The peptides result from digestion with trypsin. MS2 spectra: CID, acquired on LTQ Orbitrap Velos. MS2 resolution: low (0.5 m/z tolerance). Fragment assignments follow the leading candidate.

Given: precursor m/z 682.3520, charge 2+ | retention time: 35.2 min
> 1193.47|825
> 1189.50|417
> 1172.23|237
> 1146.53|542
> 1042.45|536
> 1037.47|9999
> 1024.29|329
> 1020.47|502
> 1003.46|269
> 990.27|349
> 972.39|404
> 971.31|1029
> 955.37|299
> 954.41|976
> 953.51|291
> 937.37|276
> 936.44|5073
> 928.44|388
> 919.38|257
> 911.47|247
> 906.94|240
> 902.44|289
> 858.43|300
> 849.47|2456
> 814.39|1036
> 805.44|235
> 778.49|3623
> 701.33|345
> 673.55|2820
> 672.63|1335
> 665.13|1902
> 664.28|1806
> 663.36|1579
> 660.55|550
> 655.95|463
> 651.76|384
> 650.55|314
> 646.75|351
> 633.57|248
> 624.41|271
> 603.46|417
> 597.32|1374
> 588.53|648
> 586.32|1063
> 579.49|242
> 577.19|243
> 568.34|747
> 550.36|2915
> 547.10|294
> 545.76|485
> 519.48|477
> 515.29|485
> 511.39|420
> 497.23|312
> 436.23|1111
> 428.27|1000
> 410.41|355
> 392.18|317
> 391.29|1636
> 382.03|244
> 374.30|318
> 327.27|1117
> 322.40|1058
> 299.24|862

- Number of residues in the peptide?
  13 residues in total.

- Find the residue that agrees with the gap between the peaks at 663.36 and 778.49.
  Taking the difference yields 115.13, in agreement with aspartate (D), residue mass 115.03.

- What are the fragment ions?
  y3 +NFR at 436.23; y4 +N at 550.36; y5 +L at 663.36; y6 +D at 778.49; y7 +A at 849.47; y8 +S at 936.44; y9 +T at 1037.47; y11 +GV at 1193.47; y11^2 at 597.32; b4 at 327.27; b5 +T at 428.27; b6 +S at 515.29; b7 +A at 586.32; b8 +D at 701.33; b9 +L at 814.39; b10 +N at 928.44; b11 +N at 1042.45; b12 +F at 1189.50; y8-17 at 919.38; y9-17 at 1020.47; b6-18 at 497.23; b7-18 at 568.34; b10-17 at 911.47; a4 at 299.24; precursor-18^2 at 673.55; y8 M+1 at 937.37

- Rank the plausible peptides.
  #1 AVGVTSADLNNFR (secure, 99%)

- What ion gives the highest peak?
  The signal at m/z 1037.47 is annotated y9: the last 9 residues (TSADLNNFR), charge 1+.

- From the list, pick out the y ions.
  y3, y4, y5, y6, y7, y8, y9 and y11.

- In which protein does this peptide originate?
  Fungal lipase-like domain-containing protein (BN1708_012218, A0A0G4L7Q2), residues 36 to 48; the same sequence is also encoded elsewhere (other genes: 1).